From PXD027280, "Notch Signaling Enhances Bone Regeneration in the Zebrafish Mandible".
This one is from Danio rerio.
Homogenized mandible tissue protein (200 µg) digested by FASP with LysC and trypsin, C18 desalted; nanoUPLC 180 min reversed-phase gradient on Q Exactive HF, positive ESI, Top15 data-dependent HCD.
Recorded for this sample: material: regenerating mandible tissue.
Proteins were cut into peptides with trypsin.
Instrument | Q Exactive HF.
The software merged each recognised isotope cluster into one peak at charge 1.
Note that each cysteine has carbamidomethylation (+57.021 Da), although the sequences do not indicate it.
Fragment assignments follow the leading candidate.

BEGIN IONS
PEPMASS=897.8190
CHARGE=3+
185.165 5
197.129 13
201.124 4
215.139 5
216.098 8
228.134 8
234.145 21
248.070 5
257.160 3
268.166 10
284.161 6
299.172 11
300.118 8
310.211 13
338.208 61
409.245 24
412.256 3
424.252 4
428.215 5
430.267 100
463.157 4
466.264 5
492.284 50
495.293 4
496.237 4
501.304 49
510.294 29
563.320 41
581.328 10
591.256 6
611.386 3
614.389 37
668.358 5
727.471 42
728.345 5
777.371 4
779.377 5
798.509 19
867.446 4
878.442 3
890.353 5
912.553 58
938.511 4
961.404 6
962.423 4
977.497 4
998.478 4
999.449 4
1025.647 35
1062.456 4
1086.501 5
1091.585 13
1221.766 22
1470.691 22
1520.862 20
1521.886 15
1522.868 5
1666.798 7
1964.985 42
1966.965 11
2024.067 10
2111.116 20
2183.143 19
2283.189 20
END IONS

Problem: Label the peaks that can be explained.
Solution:
  197.129 a2
  216.098 int(SQ)
  228.134 int(LN)
  234.145 y2
  248.070 int(SC)
  257.160 int(QK)
  268.166 int(APV)
  284.161 int(PVS)
  299.172 int(LNA)
  300.118 int(PSD)
  310.211 a3
  338.208 b3
  409.245 b4
  412.256 y4-H2O
  428.215 int(KPSD)
  430.267 y4
  492.284 b5-H2O
  495.293 int(PVLNA)
  496.237 int(PSDPV)
  501.304 y5
  510.294 b5
  563.320 b6-H2O
  581.328 b6
  611.386 y12++
  614.389 y6
  668.358 b7
  727.471 y7
  798.509 y8
  912.553 y9
  1025.647 y10
  1091.585 y21++
  1221.766 y12
  1470.691 b14
  1520.862 y15
  1666.798 b16
  1964.985 b19
  2024.067 y19
  2111.116 y20
  2283.189 y22

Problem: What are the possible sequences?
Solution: [Gln->pyro-Glu]-QLLATASCSQKPSDPVLNALLAPVSK
Confidence: very strong, 99%

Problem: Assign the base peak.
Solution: Peak at m/z 430.267, assigned y4: the last 4 residues (PVSK), charge 1+.